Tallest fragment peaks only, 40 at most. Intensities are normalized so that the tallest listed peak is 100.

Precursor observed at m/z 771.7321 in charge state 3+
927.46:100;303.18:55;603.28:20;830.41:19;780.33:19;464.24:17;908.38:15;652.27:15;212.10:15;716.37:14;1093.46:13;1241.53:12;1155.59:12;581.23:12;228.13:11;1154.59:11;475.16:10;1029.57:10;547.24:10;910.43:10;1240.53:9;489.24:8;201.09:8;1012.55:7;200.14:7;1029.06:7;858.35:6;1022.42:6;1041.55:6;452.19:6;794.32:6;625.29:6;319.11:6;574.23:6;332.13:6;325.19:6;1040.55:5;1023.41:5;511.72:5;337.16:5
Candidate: AEMIIEKNTDGVNFYNILTK (low)
Measured neutral mass: 2312.174 Da
Annotation: 201.09: b2, 332.13: b3, 1012.55: y8

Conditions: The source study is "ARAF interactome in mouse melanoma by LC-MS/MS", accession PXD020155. The origin of the sample is Mus musculus. Recorded for this sample: strain: NRAS-mutated mouse melanoma cells; material: cultured melanoma cells; medium: HAM F-12 with 10% fetal bovine serum; extract: anti-ARAF immunoprecipitation, on-bead tryptic digest. Protease used: trypsin. Run on Q Exactive HF-X, fragmented with HCD.